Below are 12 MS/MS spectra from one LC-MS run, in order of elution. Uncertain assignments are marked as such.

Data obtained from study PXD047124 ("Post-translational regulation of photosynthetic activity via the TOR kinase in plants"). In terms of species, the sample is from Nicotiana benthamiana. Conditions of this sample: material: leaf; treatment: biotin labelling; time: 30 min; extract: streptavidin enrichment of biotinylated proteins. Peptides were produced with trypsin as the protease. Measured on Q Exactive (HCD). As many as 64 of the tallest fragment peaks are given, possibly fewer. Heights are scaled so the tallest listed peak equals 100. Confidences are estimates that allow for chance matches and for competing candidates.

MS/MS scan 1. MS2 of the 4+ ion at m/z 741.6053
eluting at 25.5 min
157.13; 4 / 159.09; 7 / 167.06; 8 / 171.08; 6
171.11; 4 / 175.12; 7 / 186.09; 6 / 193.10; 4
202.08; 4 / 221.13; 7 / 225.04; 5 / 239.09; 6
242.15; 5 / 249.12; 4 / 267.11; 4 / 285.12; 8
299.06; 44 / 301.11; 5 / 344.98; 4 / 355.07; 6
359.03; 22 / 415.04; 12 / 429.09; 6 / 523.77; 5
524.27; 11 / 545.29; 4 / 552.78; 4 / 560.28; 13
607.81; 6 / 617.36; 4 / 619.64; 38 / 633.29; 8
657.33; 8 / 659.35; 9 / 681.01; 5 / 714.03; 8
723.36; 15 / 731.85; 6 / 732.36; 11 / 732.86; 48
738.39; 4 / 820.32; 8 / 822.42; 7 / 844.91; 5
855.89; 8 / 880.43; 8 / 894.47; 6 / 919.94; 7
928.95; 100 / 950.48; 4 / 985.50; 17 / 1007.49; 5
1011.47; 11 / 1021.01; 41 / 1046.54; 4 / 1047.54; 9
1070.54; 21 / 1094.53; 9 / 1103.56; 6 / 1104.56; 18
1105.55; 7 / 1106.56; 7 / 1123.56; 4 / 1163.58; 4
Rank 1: GGSTGYDNAVALPAGGRGDEEELEKENVK as its M+1 isotope
Est. probability: 65%
Also possible: GGSTGYDN(deam)AVALPAGGRGDEEELEKENVK, probability 25%
Peaks accounted for under the best match: int. AGG = 186.09 | b3 = 202.08 | int. AVA = 242.15 | b4-H2O = 285.12 | int. DNA = 301.11 | y5 = 617.36 | y17^3+ = 619.64 | y18^3+ = 657.33 | y19^3+ = 681.01 | y20^3+ = 714.03 | y15^2+ = 844.91 | y16^2+ = 880.43 | y17-H2O^2+ = 919.94 | y17^2+ = 928.95 | y18^2+ = 985.50 | y19^2+ = 1021.01 | y20^2+ = 1070.54

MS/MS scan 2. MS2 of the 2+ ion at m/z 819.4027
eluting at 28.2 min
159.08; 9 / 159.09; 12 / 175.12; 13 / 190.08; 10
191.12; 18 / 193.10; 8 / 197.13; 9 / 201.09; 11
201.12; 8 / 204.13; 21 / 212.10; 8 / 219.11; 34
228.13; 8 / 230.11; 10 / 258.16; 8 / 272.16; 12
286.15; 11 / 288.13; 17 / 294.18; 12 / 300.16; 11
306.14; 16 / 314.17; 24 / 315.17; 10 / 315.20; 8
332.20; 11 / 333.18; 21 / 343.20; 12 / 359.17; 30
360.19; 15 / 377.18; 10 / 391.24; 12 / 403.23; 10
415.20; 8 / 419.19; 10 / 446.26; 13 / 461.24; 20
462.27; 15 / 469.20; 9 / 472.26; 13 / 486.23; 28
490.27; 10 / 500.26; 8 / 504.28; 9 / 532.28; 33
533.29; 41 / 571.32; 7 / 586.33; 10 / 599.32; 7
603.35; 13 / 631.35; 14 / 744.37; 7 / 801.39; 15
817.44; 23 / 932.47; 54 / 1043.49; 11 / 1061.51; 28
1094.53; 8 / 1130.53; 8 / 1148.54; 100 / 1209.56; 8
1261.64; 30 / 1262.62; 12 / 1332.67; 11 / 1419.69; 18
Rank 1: FASALSEN(deam)GNISIEGK
Est. probability: 98%
Molecular formula: C70H112N18O27
Precursor error: -2.2 ppm
Intensity explained: 61%
Stretches of unproven order: F1-A2, G9-I11, G15-K16
Peaks accounted for: int. AS = 159.08 | a2 = 191.12 | int. LS = 201.12 | y2 = 204.13 | int. ASA-H2O = 212.10 | b2 = 219.11 | int. NI = 228.13 | int. ASA = 230.11 | int. SAL = 272.16 | b3-H2O = 288.13 | int. IEG = 300.16 | b3 = 306.14 | y3-H2O = 315.17 | y3 = 333.18 | int. ASAL = 343.20 | b4-H2O = 359.17 | b4 = 377.18 | y4 = 446.26 | a5 = 462.27 | b5-H2O = 472.26 | b5 = 490.27 | y5 = 533.29 | y8 = 817.44 | y9 = 932.47 | y10-H2O = 1043.49 | y10 = 1061.51 | y11-H2O = 1130.53 | y11 = 1148.54 | y12 = 1261.64 | y13 = 1332.67 | y14 = 1419.69

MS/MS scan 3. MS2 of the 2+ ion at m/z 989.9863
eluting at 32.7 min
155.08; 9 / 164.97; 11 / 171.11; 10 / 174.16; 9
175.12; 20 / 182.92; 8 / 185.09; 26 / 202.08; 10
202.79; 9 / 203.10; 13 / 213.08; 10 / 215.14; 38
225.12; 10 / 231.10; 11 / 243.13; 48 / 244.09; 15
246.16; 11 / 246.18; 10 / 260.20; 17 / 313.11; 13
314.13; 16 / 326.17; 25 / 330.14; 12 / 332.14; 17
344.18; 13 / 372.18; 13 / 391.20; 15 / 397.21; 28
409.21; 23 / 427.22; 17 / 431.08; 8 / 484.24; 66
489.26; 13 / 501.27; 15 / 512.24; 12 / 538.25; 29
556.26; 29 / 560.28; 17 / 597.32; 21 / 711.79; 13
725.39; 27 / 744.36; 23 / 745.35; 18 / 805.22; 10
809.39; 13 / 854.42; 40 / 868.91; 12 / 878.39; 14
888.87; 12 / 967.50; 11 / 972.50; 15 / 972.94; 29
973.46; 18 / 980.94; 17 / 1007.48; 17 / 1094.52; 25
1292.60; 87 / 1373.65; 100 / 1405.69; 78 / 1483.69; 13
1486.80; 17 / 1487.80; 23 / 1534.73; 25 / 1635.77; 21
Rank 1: ELTTEID(-h2o)NNIEQISSYK
Est. probability: 85%
Molecular formula: C85H135N21O33
Precursor error: +2.5 ppm
Intensity explained: 51%
Stretches of unproven order: E1-L2, D7-N9, S15-K17
Peaks accounted for: int. TT-H2O = 185.09 | int. TT = 203.10 | int. TE-H2O = 213.08 | a2 = 215.14 | b2-H2O = 225.12 | int. TE = 231.10 | b2 = 243.13 | int. TTE-H2O = 314.13 | b3-H2O = 326.17 | int. TTE = 332.14 | b3 = 344.18 | y3 = 397.21 | b4-H2O = 427.22 | y4 = 484.24 | b5-H2O = 556.26 | y5 = 597.32 | y6 = 725.39 | y14-H2O^2+ = 809.39 | y7 = 854.42 | y15^2+ = 868.91 | y8 = 967.50 | y11 = 1292.60 | y12 = 1405.69 | y13 = 1534.73 | y14 = 1635.77

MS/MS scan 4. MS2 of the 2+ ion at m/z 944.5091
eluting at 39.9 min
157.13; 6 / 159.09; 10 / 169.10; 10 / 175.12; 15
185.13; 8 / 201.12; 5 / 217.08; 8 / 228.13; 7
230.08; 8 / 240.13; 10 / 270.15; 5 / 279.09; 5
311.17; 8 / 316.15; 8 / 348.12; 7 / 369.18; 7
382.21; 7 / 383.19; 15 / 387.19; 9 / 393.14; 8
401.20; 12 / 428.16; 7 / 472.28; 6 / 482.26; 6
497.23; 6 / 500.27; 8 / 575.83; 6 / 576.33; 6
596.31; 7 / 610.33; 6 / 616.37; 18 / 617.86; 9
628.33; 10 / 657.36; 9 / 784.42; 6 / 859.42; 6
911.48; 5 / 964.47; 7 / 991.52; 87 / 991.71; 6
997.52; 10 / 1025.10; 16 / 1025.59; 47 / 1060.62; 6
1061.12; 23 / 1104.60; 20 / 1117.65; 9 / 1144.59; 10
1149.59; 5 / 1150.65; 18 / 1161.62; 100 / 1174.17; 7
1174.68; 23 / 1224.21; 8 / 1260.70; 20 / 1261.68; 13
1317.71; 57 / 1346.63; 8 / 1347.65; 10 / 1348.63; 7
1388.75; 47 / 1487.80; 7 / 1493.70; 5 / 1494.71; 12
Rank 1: ALSEVAGVGLPYDSLGAIR
Est. probability: 75%
Peaks accounted for: a2 = 157.13 | y1 = 175.12 | b2 = 185.13 | int. LS = 201.12 | int. SE = 217.08 | int. VAG = 228.13 | int. SEV = 316.15 | b4-H2O = 383.19 | int. SEVA = 387.19 | b4 = 401.20 | b5-H2O = 482.26 | b5 = 500.27 | b7-H2O = 610.33 | y6 = 616.37 | b7 = 628.33 | b9 = 784.42 | y9 = 991.52 | y10 = 1104.60 | y11 = 1161.62 | y12 = 1260.70 | y13 = 1317.71 | y14 = 1388.75

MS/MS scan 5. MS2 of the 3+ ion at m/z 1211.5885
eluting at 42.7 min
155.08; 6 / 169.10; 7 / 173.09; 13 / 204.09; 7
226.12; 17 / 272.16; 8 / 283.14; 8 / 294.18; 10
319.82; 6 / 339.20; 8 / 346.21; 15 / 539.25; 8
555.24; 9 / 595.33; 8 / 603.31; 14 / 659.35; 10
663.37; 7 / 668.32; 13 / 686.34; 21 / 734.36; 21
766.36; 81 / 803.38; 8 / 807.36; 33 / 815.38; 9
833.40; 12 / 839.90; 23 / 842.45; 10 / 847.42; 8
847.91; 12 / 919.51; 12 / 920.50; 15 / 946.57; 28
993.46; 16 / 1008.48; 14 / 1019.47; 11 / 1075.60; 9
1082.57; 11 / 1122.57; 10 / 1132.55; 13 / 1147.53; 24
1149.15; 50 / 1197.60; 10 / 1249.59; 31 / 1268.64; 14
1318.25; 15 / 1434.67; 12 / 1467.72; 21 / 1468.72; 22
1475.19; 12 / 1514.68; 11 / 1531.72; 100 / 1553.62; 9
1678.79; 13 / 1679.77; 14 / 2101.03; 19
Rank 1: TAVDDALFADYKPTNAFLFPGQGAQSVGM(ox)GAEAQK as its M+1 isotope
Est. probability: 90%
Molecular formula: C161H243N41O53S
Intensity explained: 60%
Stretches of unproven order: T1-A2, D4-L7, A9-D10, Y11-A16, F17-L18, G21-Q22, G23-Q25, S26-V27, G28-M29, G30-E32, A33-K35
Peaks accounted for: b2-H2O = 155.08 | b2 = 173.09 | b3 = 272.16 | int. PGQ = 283.14 | y3 = 346.21 | b6-H2O = 555.24 | y6 = 603.31 | b7-H2O = 668.32 | b7 = 686.34 | y16-CH4SO^2+ = 734.36 | y16^2+ = 766.36 | b15-NH3^2+ = 803.38 | y8 = 807.36 | b8-H2O = 815.38 | b8 = 833.40 | y17^2+ = 839.90 | b16^2+ = 847.42 | y10 = 993.46 | b10 = 1019.47 | y13 = 1249.59 | y15 = 1434.67 | y16-CH4SO = 1467.72 | y16-CH4SO M+1 = 1468.72 | y16-NH3 = 1514.68 | y16 = 1531.72 | y17 = 1678.79 | b19 = 2101.03

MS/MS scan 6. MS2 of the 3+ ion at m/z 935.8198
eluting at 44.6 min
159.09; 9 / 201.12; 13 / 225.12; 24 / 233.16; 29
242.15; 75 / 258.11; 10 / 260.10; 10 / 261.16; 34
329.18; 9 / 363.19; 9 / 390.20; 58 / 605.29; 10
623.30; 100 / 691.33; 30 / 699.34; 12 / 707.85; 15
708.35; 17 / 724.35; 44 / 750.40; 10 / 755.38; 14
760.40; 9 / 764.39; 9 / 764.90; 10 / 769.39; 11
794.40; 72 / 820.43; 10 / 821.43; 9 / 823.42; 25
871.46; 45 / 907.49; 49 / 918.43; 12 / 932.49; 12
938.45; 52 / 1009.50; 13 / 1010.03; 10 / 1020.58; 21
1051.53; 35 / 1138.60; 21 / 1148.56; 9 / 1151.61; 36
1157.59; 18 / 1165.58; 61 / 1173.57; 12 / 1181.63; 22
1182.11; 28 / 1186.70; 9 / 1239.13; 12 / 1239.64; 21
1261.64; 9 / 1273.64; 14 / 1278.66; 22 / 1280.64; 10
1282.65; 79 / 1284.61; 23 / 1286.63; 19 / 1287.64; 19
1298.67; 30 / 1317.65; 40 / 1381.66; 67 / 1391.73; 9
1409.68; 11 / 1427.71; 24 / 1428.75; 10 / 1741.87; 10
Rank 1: LQSDSGTVNRVEQLLNLDVTPYTDK
Est. probability: 90%
Molecular formula: C120H197N33O44
Precursor error: +6.5 ppm
Intensity explained: 50%
Stretches of unproven order: L1-Q2, S5-V11, P21-Y22, T23-K25
Peaks accounted for: int. TV = 201.12 | b2-NH3 = 225.12 | b2 = 242.15 | int. EQ = 258.11 | b3 = 329.18 | y3 = 363.19 | y5-H2O = 605.29 | y5 = 623.30 | b13-NH3^2+ = 699.34 | b13^2+ = 707.85 | b13^2+ M+1 = 708.35 | y6 = 724.35 | b14-H2O^2+ = 755.38 | y13^2+ = 760.40 | b14^2+ = 764.39 | y7 = 823.42 | y8 = 938.45 | y9 = 1051.53 | y10-NH3 = 1148.56 | b11 = 1157.59 | y10 = 1165.58 | y21^2+ = 1181.63 | y22^2+ = 1239.13 | y22^2+ M+1 = 1239.64 | y11-NH3 = 1261.64 | y23-H2O^2+ = 1273.64 | y11 = 1278.66 | y23^2+ = 1282.65 | b12 = 1286.63 | b12 M+1 = 1287.64 | y12 = 1391.73

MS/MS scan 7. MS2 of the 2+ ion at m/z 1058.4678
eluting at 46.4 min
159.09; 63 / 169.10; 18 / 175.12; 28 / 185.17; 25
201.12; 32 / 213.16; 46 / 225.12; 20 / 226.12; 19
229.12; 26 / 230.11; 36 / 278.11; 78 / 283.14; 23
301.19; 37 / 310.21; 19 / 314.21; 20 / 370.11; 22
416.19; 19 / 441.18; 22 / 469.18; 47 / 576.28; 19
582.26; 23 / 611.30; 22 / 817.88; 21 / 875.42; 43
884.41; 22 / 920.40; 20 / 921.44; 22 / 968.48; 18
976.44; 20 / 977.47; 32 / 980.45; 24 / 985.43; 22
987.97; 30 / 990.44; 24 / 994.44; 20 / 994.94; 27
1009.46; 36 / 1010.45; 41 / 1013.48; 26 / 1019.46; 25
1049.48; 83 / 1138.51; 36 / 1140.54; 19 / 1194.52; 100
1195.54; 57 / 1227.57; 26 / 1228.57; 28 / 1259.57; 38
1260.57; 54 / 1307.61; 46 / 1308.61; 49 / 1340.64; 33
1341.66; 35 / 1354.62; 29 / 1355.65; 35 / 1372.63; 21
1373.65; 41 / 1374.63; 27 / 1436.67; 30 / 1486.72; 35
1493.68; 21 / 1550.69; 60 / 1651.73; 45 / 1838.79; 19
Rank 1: YNWTGGEIGFDTYFSMAR as its M+1 isotope
Est. probability: 99%
Molecular formula: C97H131N23O29S
Intensity explained: 35%
Stretches of unproven order: W3-T4, G9-F10, T12-Y13, S15-A17
Peaks accounted for: immonium W = 159.09 | y1 = 175.12 | b2 = 278.11 | y5 = 611.30 | y15-NH3^2+ = 817.88 | y7 = 875.42 | y17^2+ = 976.44 | y8 = 990.44 | p-NH3^2+ = 1049.48 | y10 = 1194.52 | y11 = 1307.61 | y11 M+1 = 1308.61 | y12 = 1436.67 | y13 = 1493.68 | y14 = 1550.69 | b14 = 1651.73

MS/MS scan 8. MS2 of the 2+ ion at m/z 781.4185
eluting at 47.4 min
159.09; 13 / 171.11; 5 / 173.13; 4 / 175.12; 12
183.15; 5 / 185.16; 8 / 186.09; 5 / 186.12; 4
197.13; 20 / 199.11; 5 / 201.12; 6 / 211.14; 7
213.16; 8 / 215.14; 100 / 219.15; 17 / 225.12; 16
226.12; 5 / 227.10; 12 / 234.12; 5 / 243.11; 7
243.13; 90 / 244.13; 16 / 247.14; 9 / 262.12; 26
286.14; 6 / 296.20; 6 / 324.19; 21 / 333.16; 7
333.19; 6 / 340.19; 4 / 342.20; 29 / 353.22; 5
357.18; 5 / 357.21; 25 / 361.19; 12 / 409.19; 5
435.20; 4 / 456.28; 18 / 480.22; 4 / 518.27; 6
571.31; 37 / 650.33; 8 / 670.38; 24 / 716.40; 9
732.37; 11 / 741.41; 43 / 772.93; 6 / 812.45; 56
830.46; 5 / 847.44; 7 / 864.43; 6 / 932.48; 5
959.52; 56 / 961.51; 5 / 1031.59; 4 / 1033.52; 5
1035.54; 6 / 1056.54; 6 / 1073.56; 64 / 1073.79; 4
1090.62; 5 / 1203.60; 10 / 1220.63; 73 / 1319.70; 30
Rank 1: EIVFNFAAVDVLD(-h2o)K
Est. probability: 90%
Molecular formula: C74H112N16O21
Precursor error: +2.3 ppm
Intensity explained: 82%
Stretches of unproven order: E1-I2, D13-K14
Peaks accounted for: int. AV = 171.11 | int. IV-CO = 185.16 | int. IV = 213.16 | a2 = 215.14 | int. VF-CO = 219.15 | b2-H2O = 225.12 | y2-H2O = 226.12 | y2-NH3 = 227.10 | int. FN-CO = 234.12 | b2 = 243.13 | y2 = 244.13 | int. VF = 247.14 | int. FN = 262.12 | int. AVD = 286.14 | b3-H2O = 324.19 | int. NFA = 333.16 | y3-NH3 = 340.19 | b3 = 342.20 | int. AAVD = 357.18 | y3 = 357.21 | int. VFN = 361.19 | int. FNF = 409.19 | y4 = 456.28 | int. FNFA = 480.22 | y5 = 571.31 | y6 = 670.38 | b6-H2O = 732.37 | y7 = 741.41 | y8 = 812.45 | y9 = 959.52 | y10-NH3 = 1056.54 | y10 = 1073.56 | y11-NH3 = 1203.60 | y11 = 1220.63 | y12 = 1319.70

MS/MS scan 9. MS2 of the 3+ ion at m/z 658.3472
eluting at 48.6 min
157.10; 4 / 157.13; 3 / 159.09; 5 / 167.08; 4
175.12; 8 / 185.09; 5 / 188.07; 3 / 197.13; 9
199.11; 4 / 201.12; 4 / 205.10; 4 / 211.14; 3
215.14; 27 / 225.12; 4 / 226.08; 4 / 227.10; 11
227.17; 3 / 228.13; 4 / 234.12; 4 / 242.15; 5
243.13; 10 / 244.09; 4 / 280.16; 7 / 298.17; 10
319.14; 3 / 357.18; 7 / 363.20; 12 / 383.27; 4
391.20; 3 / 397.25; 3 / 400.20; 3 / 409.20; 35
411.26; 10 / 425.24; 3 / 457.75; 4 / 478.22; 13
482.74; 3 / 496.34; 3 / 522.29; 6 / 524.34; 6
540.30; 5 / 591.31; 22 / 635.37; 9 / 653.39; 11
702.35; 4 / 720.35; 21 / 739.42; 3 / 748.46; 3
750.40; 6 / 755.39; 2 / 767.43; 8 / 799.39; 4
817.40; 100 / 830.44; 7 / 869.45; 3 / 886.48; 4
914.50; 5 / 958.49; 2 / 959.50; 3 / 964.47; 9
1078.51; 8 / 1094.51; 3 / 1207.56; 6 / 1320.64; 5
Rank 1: ELP(ox)ALLLENFPELDTSR
Est. probability: 70%
Peaks accounted for: int. P(ox)A-CO = 157.10 | y1 = 175.12 | int. P(ox)A = 185.09 | int. PE-CO = 199.11 | a2 = 215.14 | b2-H2O = 225.12 | int. EN-H2O = 226.08 | int. PE = 227.10 | int. LL = 227.17 | b2 = 243.13 | int. EN = 244.09 | int. LP(ox)A = 298.17 | int. LEN = 357.18 | y3 = 363.20 | y7-H2O^2+ = 400.20 | y7^2+ = 409.20 | int. LP(ox)AL = 411.26 | y4 = 478.22 | y8^2+ = 482.74 | b5-H2O = 522.29 | int. P(ox)ALLL = 524.34 | b5 = 540.30 | y5 = 591.31 | b6-H2O = 635.37 | b6 = 653.39 | y6 = 720.35 | b7-H2O = 748.46 | y7-H2O = 799.39 | y7 = 817.40 | y8 = 964.47 | y9 = 1078.51 | y10 = 1207.56 | y11 = 1320.64

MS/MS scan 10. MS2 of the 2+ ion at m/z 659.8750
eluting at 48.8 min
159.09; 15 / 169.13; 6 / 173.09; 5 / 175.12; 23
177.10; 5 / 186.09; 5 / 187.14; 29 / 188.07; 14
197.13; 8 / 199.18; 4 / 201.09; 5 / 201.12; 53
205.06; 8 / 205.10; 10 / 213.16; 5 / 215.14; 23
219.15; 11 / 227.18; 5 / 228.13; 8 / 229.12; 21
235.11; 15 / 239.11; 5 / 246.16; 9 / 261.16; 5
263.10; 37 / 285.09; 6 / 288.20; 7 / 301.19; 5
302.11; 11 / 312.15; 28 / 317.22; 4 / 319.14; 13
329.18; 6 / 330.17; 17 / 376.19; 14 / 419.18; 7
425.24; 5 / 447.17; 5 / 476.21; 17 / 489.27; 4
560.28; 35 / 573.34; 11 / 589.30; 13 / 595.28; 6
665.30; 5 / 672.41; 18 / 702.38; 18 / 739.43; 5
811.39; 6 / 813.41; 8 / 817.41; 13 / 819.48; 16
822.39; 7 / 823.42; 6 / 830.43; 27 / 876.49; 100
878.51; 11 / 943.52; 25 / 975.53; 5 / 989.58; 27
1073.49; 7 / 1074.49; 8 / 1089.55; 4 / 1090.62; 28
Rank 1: DITLGFVD(cam)LLR
Est. probability: 75%
Peaks accounted for: y1 = 175.12 | a2 = 201.12 | b2 = 229.12 | y2 = 288.20 | b3-H2O = 312.15 | b3 = 330.17 | b4-H2O = 425.24 | y4 = 573.34 | y5 = 672.41 | y6 = 819.48 | y7 = 876.49 | y8 = 989.58 | y9 = 1090.62

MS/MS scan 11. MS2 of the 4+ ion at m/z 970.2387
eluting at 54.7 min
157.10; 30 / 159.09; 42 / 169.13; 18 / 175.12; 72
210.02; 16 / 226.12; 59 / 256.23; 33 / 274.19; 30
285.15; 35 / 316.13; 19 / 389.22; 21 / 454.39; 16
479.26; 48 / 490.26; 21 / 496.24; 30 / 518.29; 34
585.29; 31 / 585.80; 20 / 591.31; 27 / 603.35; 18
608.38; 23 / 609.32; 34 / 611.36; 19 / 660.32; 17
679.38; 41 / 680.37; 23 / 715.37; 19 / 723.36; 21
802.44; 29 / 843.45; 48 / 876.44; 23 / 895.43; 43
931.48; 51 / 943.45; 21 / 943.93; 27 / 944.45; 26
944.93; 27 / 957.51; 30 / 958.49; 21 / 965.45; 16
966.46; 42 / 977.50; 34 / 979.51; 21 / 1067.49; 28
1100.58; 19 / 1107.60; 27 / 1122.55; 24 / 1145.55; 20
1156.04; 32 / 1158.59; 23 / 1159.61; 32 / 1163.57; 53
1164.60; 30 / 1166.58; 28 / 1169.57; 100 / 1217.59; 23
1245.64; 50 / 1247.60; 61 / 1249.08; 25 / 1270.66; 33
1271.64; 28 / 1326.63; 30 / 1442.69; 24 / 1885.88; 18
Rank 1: GVQPLLDAVVDYLPSPVDLPAM(ox)QGTDPDNPEVTIER as its M+1 isotope
Est. probability: 75%
Peaks accounted for: b2 = 157.10 | y1 = 175.12 | b3 = 285.15 | int. PAM(ox) = 316.13 | y8^2+ = 479.26 | int. PSPVD = 496.24 | y4 = 518.29 | y10^2+ = 585.29 | b6 = 608.38 | int. PSPVDL = 609.32 | y7 = 843.45 | y8 = 957.51 | b11 = 1107.60 | y10 = 1169.57 | y23^2+ = 1247.60 | b12 = 1270.66 | y13 = 1442.69 | y17 = 1885.88

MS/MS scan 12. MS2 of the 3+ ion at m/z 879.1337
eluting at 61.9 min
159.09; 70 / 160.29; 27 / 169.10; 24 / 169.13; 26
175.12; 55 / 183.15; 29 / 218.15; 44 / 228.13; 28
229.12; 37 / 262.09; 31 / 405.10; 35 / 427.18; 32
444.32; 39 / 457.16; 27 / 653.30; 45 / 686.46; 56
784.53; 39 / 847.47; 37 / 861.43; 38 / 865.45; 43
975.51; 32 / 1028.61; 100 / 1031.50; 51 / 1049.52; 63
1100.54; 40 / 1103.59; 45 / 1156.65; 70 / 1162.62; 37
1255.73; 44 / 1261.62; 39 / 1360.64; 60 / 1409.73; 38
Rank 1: LPTVDSVSSYLESVQDEVAAVLIAK as its M+2 isotope
Est. probability: 90%
Molecular formula: C117H193N27O41
Intensity explained: 46%
Stretches of unproven order: L1-Y10, E12-S13, D16-E17, V18-V21, A24-K25
Peaks accounted for: a2 = 183.15 | y2 = 218.15 | int. VQ = 228.13 | int. EV = 229.12 | y4 = 444.32 | y8 = 784.53 | y10 = 1028.61 | b10-H2O = 1031.50 | b10 = 1049.52 | y11 = 1156.65 | b11 = 1162.62 | y12 = 1255.73 | b13-H2O = 1360.64